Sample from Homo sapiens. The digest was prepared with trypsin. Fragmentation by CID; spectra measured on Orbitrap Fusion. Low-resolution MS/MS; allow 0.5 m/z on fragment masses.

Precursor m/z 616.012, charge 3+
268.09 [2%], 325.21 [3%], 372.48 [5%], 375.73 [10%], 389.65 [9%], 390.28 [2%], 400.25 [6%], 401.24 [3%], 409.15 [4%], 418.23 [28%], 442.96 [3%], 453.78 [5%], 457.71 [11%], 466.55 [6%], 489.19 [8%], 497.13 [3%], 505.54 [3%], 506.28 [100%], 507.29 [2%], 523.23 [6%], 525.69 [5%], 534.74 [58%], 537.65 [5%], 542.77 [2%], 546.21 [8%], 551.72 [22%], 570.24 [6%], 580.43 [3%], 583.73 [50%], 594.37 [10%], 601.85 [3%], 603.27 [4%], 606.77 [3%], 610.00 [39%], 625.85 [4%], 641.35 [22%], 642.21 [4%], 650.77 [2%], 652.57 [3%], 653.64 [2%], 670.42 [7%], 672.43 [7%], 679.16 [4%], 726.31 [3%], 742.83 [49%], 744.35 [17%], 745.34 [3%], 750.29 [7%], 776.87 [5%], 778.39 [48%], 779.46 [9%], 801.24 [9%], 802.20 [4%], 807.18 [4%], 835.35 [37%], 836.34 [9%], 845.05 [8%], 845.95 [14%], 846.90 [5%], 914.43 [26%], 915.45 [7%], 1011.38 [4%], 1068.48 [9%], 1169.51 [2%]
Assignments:
489.19,y2+
546.21,y3+
744.35,y5+
801.24,y6+
914.43,y7+
1011.38,y8+
506.28,y8++
1068.48,y9+
534.74,y9++
603.27,y10++
400.25,b2+
570.24,b4+
641.35,b5+
778.39,b6+
389.65,b6++
835.35,b7+
418.23,b7++
523.23,b9++
551.72,b10++
650.77,b12++
726.31,y5-H2O+
594.37,y10-H2O++
457.71,y7++ or b8-H2O++
610.00,p-H2O+++
642.21,b5+ iso1
745.34,y5+ iso1
779.46,b6+ iso1
802.20,y6+ iso1
836.34,b7+ iso1
915.45,y7+ iso1
Likeliest peptide: [+229.1629]-GLP[+15.9949]GAHGPP[+15.9949]GPTGP[+15.9949]K[+229.1629] (confidence 70%)